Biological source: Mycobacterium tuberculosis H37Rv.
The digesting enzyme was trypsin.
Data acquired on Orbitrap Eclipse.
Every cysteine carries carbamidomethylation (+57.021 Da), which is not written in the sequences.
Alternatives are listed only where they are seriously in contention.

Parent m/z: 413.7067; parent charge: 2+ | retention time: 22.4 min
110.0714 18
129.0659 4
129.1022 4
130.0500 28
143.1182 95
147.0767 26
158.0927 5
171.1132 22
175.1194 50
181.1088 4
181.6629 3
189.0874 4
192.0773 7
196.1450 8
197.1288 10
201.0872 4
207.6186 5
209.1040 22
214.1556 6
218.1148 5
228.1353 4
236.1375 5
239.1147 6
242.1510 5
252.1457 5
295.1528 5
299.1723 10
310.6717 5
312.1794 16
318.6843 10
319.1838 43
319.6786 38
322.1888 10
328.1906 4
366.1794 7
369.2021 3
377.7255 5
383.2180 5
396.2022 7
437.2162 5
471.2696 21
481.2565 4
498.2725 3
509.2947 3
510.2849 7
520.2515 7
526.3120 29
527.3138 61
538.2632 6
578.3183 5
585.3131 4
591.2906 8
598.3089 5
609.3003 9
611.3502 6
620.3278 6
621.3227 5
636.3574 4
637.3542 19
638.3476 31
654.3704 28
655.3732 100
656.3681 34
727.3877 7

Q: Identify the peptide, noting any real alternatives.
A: AHLDTAAQ 99%

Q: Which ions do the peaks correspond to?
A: 110.0714 = immonium H, 129.0659 = y1-H2O, 130.0500 = y1-NH3, 147.0767 = y1, 181.1088 = a2, 201.0872 = y2-NH3, 209.1040 = b2, 218.1148 = y2, 322.1888 = b3, 437.2162 = b4, 520.2515 = b5-H2O, 538.2632 = b5, 591.2906 = b6-H2O, 609.3003 = b6
Likely co-fragmented peptide: VAANPAGAR, 2+, precursor 413.73. Ions: 171.1132 = b2, 175.1194 = y1, 242.1510 = b3, 471.2696 = y5, 585.3131 = y6, 727.3877 = y8